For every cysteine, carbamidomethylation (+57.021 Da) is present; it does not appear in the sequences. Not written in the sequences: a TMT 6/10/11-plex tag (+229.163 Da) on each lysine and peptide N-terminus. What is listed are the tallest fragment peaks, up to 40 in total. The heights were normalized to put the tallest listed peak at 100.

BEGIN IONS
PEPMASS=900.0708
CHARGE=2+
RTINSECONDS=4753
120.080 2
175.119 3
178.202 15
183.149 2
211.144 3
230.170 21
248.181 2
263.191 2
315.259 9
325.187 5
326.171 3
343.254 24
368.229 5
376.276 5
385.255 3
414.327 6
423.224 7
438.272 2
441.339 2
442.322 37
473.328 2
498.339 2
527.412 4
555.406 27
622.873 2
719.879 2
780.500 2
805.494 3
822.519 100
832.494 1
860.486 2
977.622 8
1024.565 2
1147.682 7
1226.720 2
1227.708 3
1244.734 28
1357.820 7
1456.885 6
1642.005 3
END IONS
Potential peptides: {"LVLPPLDPLNLPLR": "99%"}
Elemental formula: C83[13C]4H148N19[15N]O20 | Calculated mass: 1798.1283 Da | Matched intensity: 89% | Backbone bonds with an ion: 8 of 13 | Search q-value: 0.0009 | Taxon: Mus musculus | Neutral mass: 1798.127 Da
Matched peaks: y1 +R (175.12); y3 +PL (385.26); y4 +L (498.34); y7 +PLN (822.52); y10 +PLD (1147.68); y11 +P (1244.73); y11 2+ (622.87); y12 +L (1357.82); y13 +V (1456.89); b1 +L (343.25); b2 +V (442.32); b3 +L (555.41); b7 (977.62); y3-NH3 (368.23); y7-NH3 (805.49); y11-H2O (1226.72); y11-NH3 (1227.71); a1 (315.26); a2 (414.33); a3 (527.41); LP-CO internal (183.15); LP internal (211.14); PLN internal (325.19); PLD internal (326.17); PPLD internal (423.22); PLNL internal (438.27); whole tag (230.17)

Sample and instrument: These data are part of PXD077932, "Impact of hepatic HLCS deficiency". Species sampled: Mus musculus. Experimental condition: run type: fraction series; material: liver; genotype: Hlcs floxed; time: 24 h fasted; tmt mix: eGFP-injected control and iCre-injected Hlcs liver knockout; fraction: 24. The proteins underwent trypsin digestion. Precursors were fragmented using HCD; instrument: Orbitrap Fusion Lumos.